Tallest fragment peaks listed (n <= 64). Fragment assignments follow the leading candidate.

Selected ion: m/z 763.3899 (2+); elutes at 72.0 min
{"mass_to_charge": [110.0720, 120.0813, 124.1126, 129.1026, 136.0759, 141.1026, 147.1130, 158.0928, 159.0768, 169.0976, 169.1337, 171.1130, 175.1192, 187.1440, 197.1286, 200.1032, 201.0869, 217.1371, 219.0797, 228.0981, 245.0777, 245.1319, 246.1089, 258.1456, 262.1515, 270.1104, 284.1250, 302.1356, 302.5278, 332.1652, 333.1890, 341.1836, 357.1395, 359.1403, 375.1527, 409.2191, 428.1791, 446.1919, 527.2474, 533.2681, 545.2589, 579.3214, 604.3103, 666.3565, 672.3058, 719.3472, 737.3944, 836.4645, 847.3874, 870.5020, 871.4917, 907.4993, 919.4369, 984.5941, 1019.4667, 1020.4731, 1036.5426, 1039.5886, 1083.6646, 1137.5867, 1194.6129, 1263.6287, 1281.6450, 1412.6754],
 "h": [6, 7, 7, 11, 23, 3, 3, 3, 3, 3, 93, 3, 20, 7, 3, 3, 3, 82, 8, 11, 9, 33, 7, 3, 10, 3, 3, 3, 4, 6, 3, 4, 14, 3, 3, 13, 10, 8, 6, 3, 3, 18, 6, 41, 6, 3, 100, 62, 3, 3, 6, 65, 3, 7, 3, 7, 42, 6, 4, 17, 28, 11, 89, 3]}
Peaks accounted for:
* 175.1192 = y1
* 262.1515 = y2
* 409.2191 = y3
* 579.3214 = y5
* 666.3565 = y6
* 737.3944 = y7
* 836.4645 = y8
* 907.4993 = y9
* 1036.5426 = y10
* 1137.5867 = y11
* 1194.6129 = y12
* 1281.6450 = y13
* 1412.6754 = y14
* 245.1319 = b2
* 332.1652 = b3
* 158.0928 = y1-17
* 1263.6287 = y13-18
* 672.3058 = b7-18
* 217.1371 = a2
* 159.0768 = int. GT
* 171.1130 = int. AV
* 201.0869 = int. EA
* 219.0797 = int. MS
* 228.0981 = int. SGT-18
* 246.1089 = int. SGT
* 258.1456 = int. VAS
* 284.1250 = int. TEA-18
* 302.1356 = int. TEA
* 375.1527 = int. SGTE
* 120.0813 = F immonium
Likeliest peptide: LMSGTEAVASGLFSR, probability 0.99
Mods: none; Molecular formula: C65H108N18O22S; Precursor error: +3.0 ppm; Backbone bonds with an ion: 13 of 14; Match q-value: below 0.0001
Another precursor seems to contribute: TLTTRPSLIVALTAQDAAESAR, charge 3, m/z 762.42; its peaks: y3 333.1890, y5 533.2681, y8 847.3874, b8 870.5020

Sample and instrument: Material from Microbacterium sp. was analysed. The sample: strain: HG3. Proteins were subjected to digestion with trypsin. MS used: Q Exactive HF.